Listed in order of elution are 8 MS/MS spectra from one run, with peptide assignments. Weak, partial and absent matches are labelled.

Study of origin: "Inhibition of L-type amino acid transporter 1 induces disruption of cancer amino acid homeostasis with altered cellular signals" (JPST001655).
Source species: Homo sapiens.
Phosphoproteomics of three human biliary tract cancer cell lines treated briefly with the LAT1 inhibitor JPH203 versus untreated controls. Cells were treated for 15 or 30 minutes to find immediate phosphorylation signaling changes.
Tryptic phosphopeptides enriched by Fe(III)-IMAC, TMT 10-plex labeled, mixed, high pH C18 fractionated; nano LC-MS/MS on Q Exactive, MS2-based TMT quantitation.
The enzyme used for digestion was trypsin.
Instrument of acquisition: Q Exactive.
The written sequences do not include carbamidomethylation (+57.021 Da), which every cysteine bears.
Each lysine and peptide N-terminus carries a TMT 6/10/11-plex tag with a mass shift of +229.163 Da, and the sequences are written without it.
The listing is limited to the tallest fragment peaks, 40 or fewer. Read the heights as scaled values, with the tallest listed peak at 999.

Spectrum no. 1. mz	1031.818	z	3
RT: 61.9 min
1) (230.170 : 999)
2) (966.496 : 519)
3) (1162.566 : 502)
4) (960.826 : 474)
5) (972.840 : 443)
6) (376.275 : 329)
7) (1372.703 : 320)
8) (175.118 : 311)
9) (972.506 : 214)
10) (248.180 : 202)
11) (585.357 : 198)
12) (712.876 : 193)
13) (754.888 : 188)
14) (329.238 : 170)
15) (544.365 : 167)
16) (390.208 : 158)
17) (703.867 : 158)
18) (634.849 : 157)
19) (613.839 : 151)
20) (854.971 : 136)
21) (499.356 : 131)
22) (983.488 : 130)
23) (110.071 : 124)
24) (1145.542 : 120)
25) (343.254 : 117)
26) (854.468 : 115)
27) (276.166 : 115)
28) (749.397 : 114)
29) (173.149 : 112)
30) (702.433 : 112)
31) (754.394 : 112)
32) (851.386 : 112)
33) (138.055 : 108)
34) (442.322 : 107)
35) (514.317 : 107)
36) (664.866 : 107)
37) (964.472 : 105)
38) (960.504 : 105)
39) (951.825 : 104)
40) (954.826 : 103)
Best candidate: LREQGT[Phospho]ESRSST[Phospho]PLPTISSSAENTR
ID confidence: very weak
Could also be: LREQGTES[Phospho]RSST[Phospho]PLPTISSSAENTR [very weak]; LREQGT[Phospho]ESRS[Phospho]STPLPTISSSAENTR [very weak]; LREQGT[Phospho]ESRSS[Phospho]TPLPTISSSAENTR [very weak]
Localization is not certain.
What each peak is for the leading candidate:
| m/z | ion |
|---|---|
| 175.118 | y(1)+ |
| 230.170 | tag ion |
| 276.166 | y(2)+ |
| 343.254 | b(1)+ |
| 390.208 | y(3)+ |
| 499.356 | b(2)+ |
| 634.849 | b(9)-H3PO4++ |
| 851.386 | y(8)+ |
| 964.472 | y(9)+ |
| 1145.542 | y(11)-NH3+ |
| 1162.566 | y(11)+ |
| 1372.703 | y(13)+ |

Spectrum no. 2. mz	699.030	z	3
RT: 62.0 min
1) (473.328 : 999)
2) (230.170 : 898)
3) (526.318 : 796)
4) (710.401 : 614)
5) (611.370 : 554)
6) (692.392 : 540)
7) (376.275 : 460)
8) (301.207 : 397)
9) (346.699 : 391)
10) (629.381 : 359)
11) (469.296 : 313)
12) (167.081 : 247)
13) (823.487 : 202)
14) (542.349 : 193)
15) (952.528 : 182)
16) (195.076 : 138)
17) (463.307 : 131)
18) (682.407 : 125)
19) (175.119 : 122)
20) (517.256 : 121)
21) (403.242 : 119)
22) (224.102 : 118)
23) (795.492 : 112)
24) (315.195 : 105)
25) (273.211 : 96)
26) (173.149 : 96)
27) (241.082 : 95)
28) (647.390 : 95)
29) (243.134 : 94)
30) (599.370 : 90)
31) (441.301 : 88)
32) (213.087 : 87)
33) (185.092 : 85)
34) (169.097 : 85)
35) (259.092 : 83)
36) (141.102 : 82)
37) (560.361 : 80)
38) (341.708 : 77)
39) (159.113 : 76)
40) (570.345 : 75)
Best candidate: APAGPSLEETSVSS[Phospho]PK
ID confidence: moderate
Could also be: APAGPSLEETSVS[Phospho]SPK [very weak]; APAGPSLEETS[Phospho]VSSPK [very weak]; APAGPSLEET[Phospho]SVSSPK [very weak]
Localization is not certain.
What each peak is for the leading candidate:
| m/z | ion |
|---|---|
| 141.102 | PA-CO internal |
| 167.081 | PS-H2O internal |
| 169.097 | PA internal |
| 185.092 | PS internal |
| 230.170 | tag ion |
| 241.082 | EE-H2O internal |
| 243.134 | LE internal |
| 259.092 | EE internal |
| 273.211 | a(1)+ |
| 301.207 | b(1)+ |
| 315.195 | y(4)-H3PO4++ |
| 376.275 | y(1)+ |
| 441.301 | a(3)+ |
| 469.296 | b(3)+ |
| 473.328 | y(2)+ |
| 526.318 | b(4)+ |
| 542.349 | y(3)-H3PO4+ |
| 629.381 | y(4)-H3PO4+ |
| 682.407 | a(6)+ |
| 692.392 | b(6)-H2O+ |
| 710.401 | b(6)+ |
| 795.492 | a(7)+ |
| 823.487 | b(7)+ |
| 952.528 | b(8)+ |

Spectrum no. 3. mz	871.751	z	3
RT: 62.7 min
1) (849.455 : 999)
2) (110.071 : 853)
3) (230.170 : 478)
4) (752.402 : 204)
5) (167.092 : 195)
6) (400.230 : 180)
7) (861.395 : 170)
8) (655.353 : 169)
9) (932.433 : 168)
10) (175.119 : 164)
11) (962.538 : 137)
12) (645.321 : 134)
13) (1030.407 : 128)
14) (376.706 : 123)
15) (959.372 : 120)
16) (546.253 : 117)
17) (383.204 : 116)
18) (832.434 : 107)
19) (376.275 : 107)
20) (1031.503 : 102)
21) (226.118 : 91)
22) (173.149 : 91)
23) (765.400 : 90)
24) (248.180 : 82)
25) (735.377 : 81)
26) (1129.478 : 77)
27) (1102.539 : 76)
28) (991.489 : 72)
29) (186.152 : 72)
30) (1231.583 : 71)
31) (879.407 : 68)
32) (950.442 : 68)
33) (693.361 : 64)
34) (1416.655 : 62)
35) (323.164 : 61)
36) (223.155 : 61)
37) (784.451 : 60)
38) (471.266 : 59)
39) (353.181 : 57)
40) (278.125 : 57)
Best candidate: S[Phospho]CSVTDAVAEQGHLPPPSAPAGR
ID confidence: moderate
Could also be: SCS[Phospho]VTDAVAEQGHLPPPSAPAGR [very weak]
Localization is not certain.
What each peak is for the leading candidate:
| m/z | ion |
|---|---|
| 110.071 | imm. H |
| 175.119 | y(1)+ |
| 226.118 | PAG internal |
| 230.170 | tag ion |
| 353.181 | PPSA internal |
| 376.706 | y(8)++ |
| 383.204 | y(4)-NH3+ |
| 400.230 | y(4)+ |
| 471.266 | y(5)+ |
| 546.253 | b(3)-H3PO4+ |
| 645.321 | b(4)-H3PO4+ |
| 655.353 | y(7)+ |
| 735.377 | y(8)-NH3+ |
| 752.402 | y(8)+ |
| 832.434 | y(9)-NH3+ |
| 849.455 | y(9)+ |
| 861.395 | b(6)-H3PO4+ |
| 932.433 | b(7)-H3PO4+ |
| 959.372 | b(6)+ |
| 962.538 | y(10)+ |
| 1030.407 | b(7)+ |
| 1031.503 | b(8)-H3PO4+ |
| 1102.539 | b(9)-H3PO4+ |
| 1129.478 | b(8)+ |
| 1231.583 | b(10)-H3PO4+ |
| 1416.655 | b(12)-H3PO4+ |

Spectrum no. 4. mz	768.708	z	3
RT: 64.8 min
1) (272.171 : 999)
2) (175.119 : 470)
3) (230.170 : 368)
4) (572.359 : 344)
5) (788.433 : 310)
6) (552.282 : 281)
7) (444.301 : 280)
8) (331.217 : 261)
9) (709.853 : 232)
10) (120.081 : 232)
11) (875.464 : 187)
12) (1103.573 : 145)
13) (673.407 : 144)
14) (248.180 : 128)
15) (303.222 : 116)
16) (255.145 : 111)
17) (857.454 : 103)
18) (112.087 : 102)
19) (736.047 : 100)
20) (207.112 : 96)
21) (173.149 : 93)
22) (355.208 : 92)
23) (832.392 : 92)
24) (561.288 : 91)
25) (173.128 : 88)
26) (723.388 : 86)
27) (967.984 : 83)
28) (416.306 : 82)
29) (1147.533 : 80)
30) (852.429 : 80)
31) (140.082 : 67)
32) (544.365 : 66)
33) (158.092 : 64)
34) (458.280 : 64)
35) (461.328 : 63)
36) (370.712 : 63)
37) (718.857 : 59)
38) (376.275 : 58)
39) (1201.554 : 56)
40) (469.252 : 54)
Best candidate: TLQTDSIDSFETQRT[Phospho]PR
ID confidence: strong
What each peak is:
| m/z | ion |
|---|---|
| 112.087 | imm. R-NH3 |
| 120.081 | imm. F |
| 158.092 | y(1)-NH3+ |
| 175.119 | y(1)+ |
| 230.170 | tag ion |
| 255.145 | y(2)-NH3+ |
| 272.171 | y(2)+ |
| 303.222 | a(1)+ |
| 331.217 | b(1)+ |
| 355.208 | y(3)-H3PO4+ |
| 370.712 | y(6)-H3PO4++ |
| 416.306 | a(2)+ |
| 444.301 | b(2)+ |
| 544.365 | a(3)+ |
| 552.282 | y(9)-H3PO4++ |
| 572.359 | b(3)+ |
| 673.407 | b(4)+ |
| 709.853 | y(12)-H3PO4++ |
| 736.047 | precursor-H3PO4+++ |
| 788.433 | b(5)+ |
| 857.454 | b(6)-H2O+ |
| 875.464 | b(6)+ |
| 967.984 | b(15)-H3PO4++ |
| 1103.573 | b(8)+ |

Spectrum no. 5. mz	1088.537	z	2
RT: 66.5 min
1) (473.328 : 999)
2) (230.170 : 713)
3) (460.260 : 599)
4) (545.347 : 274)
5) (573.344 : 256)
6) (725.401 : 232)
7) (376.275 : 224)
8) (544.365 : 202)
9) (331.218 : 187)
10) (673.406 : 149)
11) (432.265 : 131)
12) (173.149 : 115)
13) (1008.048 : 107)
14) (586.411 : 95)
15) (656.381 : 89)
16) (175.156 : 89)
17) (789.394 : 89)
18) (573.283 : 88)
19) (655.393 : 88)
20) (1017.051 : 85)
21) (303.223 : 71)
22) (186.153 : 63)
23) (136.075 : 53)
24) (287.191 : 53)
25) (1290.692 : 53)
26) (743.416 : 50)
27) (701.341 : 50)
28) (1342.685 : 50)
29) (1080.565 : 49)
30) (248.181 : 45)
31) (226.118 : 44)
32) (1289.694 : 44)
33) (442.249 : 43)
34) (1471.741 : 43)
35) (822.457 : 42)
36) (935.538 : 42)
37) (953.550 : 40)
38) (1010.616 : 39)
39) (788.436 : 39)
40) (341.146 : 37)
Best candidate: TEIM[Oxidation]S[Phospho]PLYQDEAPK
ID confidence: very strong
What each peak is:
| m/z | ion |
|---|---|
| 136.075 | imm. Y |
| 230.170 | tag ion |
| 303.223 | a(1)+ |
| 331.218 | b(1)+ |
| 376.275 | y(1)+ |
| 432.265 | a(2)+ |
| 442.249 | b(2)-H2O+ |
| 460.260 | b(2)+ |
| 473.328 | y(2)+ |
| 544.365 | y(3)+ |
| 545.347 | a(3)+ |
| 573.344 | b(3)+ |
| 655.393 | y(4)-H2O+ |
| 656.381 | y(4)-NH3+ |
| 673.406 | y(4)+ |
| 788.436 | y(5)+ |
| 789.394 | b(5)-H3PO4+ |
| 1289.694 | y(9)+ |
| 1290.692 | y(9)+ isotope |

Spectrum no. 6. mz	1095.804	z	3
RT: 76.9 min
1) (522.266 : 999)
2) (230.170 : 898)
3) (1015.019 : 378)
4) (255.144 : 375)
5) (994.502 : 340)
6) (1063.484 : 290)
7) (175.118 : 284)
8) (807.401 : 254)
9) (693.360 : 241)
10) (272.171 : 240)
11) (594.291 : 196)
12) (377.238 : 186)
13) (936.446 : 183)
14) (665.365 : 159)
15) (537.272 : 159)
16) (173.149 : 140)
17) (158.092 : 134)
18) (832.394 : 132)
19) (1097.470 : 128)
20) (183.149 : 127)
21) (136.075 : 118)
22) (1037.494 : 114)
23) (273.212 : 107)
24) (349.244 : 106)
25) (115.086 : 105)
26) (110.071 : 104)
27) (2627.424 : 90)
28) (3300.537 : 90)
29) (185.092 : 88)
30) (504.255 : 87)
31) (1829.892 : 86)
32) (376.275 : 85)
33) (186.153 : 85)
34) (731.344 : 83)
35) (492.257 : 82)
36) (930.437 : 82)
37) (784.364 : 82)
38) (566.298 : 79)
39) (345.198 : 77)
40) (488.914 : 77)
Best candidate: FCGVNETENEDNTNRDS[Phospho]PIFDYSPR
ID confidence: strong
Could also be: FCGVNETENEDNT[Phospho]NRDSPIFDYSPR [very weak]
Localization is not certain.
What each peak is for the leading candidate:
| m/z | ion |
|---|---|
| 136.075 | imm. Y |
| 158.092 | y(1)-NH3+ |
| 175.118 | y(1)+ |
| 185.092 | SP internal |
| 230.170 | tag ion |
| 255.144 | y(2)-NH3+ |
| 272.171 | y(2)+ |
| 349.244 | a(1)+ |
| 377.238 | b(1)+ |
| 504.255 | y(4)-H2O+ |
| 522.266 | y(4)+ |
| 537.272 | b(2)+ |
| 566.298 | a(3)+ |
| 594.291 | b(3)+ |
| 665.365 | a(4)+ |
| 693.360 | b(4)+ |
| 784.364 | y(6)+ |
| 807.401 | b(5)+ |
| 832.394 | y(14)-H3PO4++ |
| 936.446 | b(6)+ |
| 994.502 | y(8)+ |
| 1037.494 | b(7)+ |
| 1097.470 | b(17)-H3PO4++ |

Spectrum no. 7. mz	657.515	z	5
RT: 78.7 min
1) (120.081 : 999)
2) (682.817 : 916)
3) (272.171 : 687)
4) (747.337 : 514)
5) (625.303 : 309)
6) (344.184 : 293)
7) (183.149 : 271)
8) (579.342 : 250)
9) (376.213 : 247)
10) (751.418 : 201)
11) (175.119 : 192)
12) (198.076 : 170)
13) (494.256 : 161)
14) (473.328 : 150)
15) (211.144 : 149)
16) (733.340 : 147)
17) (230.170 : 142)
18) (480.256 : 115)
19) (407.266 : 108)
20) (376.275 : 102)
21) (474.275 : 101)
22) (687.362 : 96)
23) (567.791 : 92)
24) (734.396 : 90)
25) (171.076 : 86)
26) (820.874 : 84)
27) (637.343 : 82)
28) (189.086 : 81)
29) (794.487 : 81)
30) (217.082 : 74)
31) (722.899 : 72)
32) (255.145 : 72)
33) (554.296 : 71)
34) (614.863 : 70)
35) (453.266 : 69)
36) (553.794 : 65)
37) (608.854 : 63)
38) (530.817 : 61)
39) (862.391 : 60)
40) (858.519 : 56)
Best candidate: GREDVSNFDDEFTSEAPILT[Phospho]PPREPR
ID confidence: very strong
What each peak is:
| m/z | ion |
|---|---|
| 120.081 | imm. F |
| 171.076 | TS-H2O internal |
| 175.119 | y(1)+ |
| 183.149 | PI-CO internal |
| 189.086 | TS internal |
| 211.144 | PI internal |
| 217.082 | SE internal |
| 230.170 | tag ion |
| 255.145 | y(2)-NH3+ |
| 272.171 | y(2)+ |
| 344.184 | b(4)++ |
| 376.213 | y(6)++ |
| 474.275 | y(8)-H3PO4++ |
| 480.256 | PPRE internal |
| 494.256 | b(7)++ |
| 530.817 | y(9)-H3PO4++ |
| 567.791 | b(8)++ |
| 579.342 | y(10)-H3PO4++ |
| 614.863 | y(11)-H3PO4++ |
| 625.303 | b(9)++ |
| 637.343 | y(5)-NH3+ |
| 682.817 | b(10)++ |
| 687.362 | b(4)+ |
| 722.899 | y(13)-H3PO4++ |
| 734.396 | y(6)-NH3+ |
| 747.337 | b(11)++ |
| 751.418 | y(6)+ |
| 820.874 | b(12)++ |
| 862.391 | b(13)-H2O++ |

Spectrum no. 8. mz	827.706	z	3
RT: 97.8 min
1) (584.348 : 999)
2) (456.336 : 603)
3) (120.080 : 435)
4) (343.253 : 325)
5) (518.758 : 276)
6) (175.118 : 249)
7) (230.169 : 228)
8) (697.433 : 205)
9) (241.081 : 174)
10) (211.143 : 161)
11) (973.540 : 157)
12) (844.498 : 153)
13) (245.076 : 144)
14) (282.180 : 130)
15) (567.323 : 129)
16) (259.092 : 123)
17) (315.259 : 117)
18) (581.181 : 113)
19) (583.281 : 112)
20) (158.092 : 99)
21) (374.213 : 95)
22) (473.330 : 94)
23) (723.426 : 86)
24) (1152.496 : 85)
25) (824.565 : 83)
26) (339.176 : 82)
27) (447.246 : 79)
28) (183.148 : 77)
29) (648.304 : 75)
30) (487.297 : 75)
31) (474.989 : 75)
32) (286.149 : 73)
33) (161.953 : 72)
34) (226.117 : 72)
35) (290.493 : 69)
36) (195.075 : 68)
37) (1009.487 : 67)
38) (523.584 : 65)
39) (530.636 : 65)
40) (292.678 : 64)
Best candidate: LLSS[Phospho]ES[Phospho]EDEEEFIPLAQR
ID confidence: weak
Could also be: LLS[Phospho]S[Phospho]ESEDEEEFIPLAQR [very weak]; LLS[Phospho]SES[Phospho]EDEEEFIPLAQR [very weak]
Localization is not certain.
What each peak is for the leading candidate:
| m/z | ion |
|---|---|
| 120.080 | imm. F |
| 158.092 | y(1)-NH3+ |
| 175.118 | y(1)+ |
| 183.148 | IP-CO internal |
| 211.143 | IP internal |
| 230.169 | tag ion |
| 241.081 | EE-H2O internal |
| 245.076 | ED internal |
| 259.092 | EE internal |
| 282.180 | PLA internal |
| 286.149 | y(2)-NH3+ |
| 292.678 | y(5)++ |
| 315.259 | a(1)+ |
| 343.253 | b(1)+ |
| 374.213 | y(3)+ |
| 456.336 | b(2)+ |
| 487.297 | y(4)+ |
| 567.323 | y(5)-NH3+ |
| 584.348 | y(5)+ |
| 697.433 | y(6)+ |
| 844.498 | y(7)+ |
| 973.540 | y(8)+ |
| 1152.496 | b(8)-H3PO4+ |